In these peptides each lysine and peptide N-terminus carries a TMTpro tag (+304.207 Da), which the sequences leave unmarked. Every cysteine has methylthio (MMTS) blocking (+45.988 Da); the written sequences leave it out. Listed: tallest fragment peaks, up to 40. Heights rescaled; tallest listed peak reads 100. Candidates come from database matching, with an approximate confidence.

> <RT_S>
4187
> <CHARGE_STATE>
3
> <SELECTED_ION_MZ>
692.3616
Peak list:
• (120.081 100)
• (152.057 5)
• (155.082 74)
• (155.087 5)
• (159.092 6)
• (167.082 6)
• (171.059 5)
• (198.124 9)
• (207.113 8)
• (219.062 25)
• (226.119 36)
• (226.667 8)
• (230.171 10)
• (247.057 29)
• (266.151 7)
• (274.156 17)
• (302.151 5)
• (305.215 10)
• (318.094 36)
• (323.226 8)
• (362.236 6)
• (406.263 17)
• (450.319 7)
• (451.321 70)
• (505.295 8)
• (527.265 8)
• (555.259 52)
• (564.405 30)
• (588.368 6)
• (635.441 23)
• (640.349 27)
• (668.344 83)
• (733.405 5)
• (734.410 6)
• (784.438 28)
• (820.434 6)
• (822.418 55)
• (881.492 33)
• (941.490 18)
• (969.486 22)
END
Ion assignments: 451.321 -> y1 +K | 564.405 -> y2 +I | 635.441 -> y3 +A | 784.438 -> y4 +C | 881.492 -> y5 +P | 406.263 -> b1 +T | 555.259 -> b2 +C | 668.344 -> b3 +L | 822.418 -> b5 +PG | 969.486 -> b6 +F | 527.265 -> a2 | 640.349 -> a3 | 941.490 -> a6 | 155.082 -> internal PG | 219.062 -> internal PC-CO | 226.119 -> internal PGA | 247.057 -> internal PC | 302.151 -> internal PGF | 318.094 -> internal APC | 120.081 -> immonium F | 305.215 -> cleaved tag
Assignment: TCLPGFPGAPCAIK
Reliability: 0.99
Runners-up: none close
Chemical formula: C80[13C]14H153N17[15N]4O22S4
Share of listed intensity explained: 85%
Protein match: Host cell factor 1 (HCFC1, P51610)
Protein's organism: Homo sapiens
Precursor neutral mass: 2074.063 Da

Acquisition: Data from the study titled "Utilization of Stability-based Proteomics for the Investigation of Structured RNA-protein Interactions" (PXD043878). Source organism: Homo sapiens. Sample details: strain: LNCaP; material: nuclear lysate. The proteins had been digested by trypsin. Setup: Orbitrap Exploris 480, HCD.